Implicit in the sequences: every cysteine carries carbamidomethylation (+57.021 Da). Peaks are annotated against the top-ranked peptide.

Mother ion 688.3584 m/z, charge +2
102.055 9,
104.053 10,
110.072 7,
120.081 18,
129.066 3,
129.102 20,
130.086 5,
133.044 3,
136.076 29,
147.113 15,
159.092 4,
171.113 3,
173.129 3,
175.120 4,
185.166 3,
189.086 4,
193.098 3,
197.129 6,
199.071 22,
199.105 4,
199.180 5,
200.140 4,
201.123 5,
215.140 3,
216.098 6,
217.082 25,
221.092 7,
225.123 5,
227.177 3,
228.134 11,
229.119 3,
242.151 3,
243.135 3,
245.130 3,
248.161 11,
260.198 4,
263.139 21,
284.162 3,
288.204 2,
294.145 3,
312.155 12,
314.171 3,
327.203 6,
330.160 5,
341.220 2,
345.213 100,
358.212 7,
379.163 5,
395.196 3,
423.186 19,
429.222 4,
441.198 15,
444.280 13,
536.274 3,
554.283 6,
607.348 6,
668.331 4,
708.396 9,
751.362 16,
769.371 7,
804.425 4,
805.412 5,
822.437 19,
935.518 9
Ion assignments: 147.11 = y1 +K, 248.16 = y2 +T, 345.21 = y3 +P, 444.28 = y4 +V, 607.35 = y5 +Y, 708.40 = y6 +T, 822.44 = y7 +N, 935.52 = y8 +L, 225.12 = b2 +[-17.0265]-QL, 312.16 = b3 +S, 441.20 = b4 +E, 554.28 = b5 +L, 668.33 = b6 +N, 769.37 = b7 +T, 129.10 = y1-H2O, 130.09 = y1-NH3, 327.20 = y3-H2O, 804.43 = y7-H2O, 805.41 = y7-NH3, 294.15 = b3-H2O, 423.19 = b4-H2O, 536.27 = b5-H2O, 751.36 = b7-H2O, 197.13 = a2, 284.16 = a3, 173.13 = internal LS-CO, 189.09 = internal SE-CO, 199.07 = internal SE-H2O, 200.14 = internal LN-CO, 201.12 = internal LS, 215.14 = internal EL-CO, 216.10 = internal NT, 217.08 = internal SE, 228.13 = internal LN, 243.14 = internal EL, 263.14 = internal YV, 379.16 = internal NTY, 102.06 = imm E, 136.08 = imm Y
Match: [-17.0265]-QLSELNTYVPTK 99%
Modified residues: cyclisation to pyroglutamate on the N-terminus
Calculated monoisotopic mass: 1374.7031 Da
Mass error: -0.6 ppm
Protein match: E1 ubiquitin-activating enzyme (PSYICH_LOCUS677, A0A9P0CED6)
Protein positions: 127-138
Protein's organism: Psylliodes chrysocephalus
Precursor neutral mass: 1374.702 Da
Residues whose order the peaks leave open: Q1-L2

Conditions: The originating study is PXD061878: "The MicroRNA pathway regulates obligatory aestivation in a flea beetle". This one is from Psylliodes chrysocephalus. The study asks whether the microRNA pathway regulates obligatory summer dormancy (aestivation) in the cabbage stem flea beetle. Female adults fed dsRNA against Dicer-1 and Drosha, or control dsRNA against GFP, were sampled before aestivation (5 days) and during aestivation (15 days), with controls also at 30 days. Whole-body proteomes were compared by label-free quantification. Sample conditions: material: whole body, adult females (pool of 4). Proteolysis was carried out with trypsin. Fragmentation was carried out by HCD, with Q Exactive as the instrument.